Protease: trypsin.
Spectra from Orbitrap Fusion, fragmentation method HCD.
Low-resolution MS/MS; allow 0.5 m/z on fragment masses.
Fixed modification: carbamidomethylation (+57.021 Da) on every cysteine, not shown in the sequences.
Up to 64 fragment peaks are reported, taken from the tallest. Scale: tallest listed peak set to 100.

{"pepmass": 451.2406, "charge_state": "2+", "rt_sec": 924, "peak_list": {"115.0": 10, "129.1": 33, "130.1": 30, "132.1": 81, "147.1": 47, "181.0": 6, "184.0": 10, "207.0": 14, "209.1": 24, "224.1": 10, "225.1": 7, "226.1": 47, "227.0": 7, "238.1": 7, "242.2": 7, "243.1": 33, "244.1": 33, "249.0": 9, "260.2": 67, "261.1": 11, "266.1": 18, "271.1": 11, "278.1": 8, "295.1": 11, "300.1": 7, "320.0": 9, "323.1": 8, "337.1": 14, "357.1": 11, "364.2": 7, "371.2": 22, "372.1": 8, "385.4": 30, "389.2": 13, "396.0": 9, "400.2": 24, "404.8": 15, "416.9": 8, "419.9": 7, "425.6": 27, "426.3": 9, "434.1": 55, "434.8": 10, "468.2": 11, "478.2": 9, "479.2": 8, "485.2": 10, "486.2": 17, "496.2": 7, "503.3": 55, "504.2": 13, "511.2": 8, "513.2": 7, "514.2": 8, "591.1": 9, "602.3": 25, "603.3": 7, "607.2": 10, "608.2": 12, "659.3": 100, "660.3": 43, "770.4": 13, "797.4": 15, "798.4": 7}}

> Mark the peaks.
147.1 [y_1 +K], 260.2 [y_2 +L], 389.2 [y_3 +E], 503.3 [y_4 +N], 602.3 [y_5 +V], 659.3 [y_6 +G], 243.1 [b_2 +NQ], 300.1 [b_3 +G], 513.2 [b_5 +VN], 129.1 [y_1-H2O], 242.2 [y_2-H2O], 486.2 [y_4-NH3], 770.4 [y_7-NH3], 226.1 [b_2-NH3], 496.2 [b_5-NH3], 371.2 [y_3-H2O or a_4], 485.2 [y_4-H2O or a_5], 504.2 [y_4 isotope], 603.3 [y_5 isotope], 660.3 [y_6 isotope]

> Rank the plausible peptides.
NQGVNELK (99%)